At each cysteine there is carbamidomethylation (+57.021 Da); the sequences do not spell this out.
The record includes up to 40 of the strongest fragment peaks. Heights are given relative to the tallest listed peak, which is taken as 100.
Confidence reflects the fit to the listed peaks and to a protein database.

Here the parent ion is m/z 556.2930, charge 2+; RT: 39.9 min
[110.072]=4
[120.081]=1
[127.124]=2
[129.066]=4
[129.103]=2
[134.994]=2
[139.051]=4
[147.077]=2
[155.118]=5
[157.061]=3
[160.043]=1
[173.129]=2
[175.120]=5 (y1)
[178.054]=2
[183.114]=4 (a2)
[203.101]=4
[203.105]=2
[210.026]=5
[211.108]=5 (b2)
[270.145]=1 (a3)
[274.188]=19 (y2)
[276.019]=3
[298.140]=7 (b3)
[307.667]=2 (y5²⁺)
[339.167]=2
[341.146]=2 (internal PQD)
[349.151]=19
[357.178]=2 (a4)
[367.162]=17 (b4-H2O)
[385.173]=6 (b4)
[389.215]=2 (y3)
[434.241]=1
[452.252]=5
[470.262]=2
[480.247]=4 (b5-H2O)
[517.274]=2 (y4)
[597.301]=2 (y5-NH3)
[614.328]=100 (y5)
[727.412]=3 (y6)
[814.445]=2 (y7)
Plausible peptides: {"[Gln->pyro-Glu]-QVSSIPQDVR": "99%"}
PTMs: cyclisation to pyroglutamate on the N-terminus
Formula: C47H78N14O17
Precursor error: +4.1 ppm
Share of listed intensity explained: 70%
Species: Homo sapiens
Order taken from the database: Q1-V2

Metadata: Organism(s): Homo sapiens. The digest was prepared with trypsin. Fragmentation by HCD.